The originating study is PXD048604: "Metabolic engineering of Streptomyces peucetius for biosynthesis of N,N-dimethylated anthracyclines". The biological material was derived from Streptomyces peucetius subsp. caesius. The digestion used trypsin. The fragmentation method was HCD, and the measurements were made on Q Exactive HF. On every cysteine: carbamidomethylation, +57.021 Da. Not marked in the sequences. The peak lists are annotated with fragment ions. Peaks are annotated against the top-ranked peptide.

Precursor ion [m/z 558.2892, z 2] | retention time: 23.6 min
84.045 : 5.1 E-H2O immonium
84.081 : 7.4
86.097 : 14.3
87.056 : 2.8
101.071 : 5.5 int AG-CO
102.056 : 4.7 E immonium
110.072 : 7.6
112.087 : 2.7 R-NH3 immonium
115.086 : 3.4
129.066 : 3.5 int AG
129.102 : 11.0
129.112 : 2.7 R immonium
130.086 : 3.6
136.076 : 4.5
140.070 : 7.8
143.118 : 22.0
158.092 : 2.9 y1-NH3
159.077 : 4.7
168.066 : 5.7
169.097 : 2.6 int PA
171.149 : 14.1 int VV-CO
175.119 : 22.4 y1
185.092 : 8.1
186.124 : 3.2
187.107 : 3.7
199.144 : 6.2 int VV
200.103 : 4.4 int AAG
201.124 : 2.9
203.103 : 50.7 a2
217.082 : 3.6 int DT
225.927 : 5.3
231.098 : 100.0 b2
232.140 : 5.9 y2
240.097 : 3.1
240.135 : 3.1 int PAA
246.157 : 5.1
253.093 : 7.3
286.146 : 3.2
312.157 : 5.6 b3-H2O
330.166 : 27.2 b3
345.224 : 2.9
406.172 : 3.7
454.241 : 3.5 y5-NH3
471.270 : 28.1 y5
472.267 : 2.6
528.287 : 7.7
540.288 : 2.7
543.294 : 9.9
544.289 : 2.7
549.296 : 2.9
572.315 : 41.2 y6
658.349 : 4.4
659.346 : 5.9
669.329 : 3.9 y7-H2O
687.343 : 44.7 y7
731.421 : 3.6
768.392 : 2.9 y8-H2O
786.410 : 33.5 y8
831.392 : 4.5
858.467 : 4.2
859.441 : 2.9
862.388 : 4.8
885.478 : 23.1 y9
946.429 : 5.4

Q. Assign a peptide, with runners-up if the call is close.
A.
1. TEVVDTPAAGR (prob. 0.99)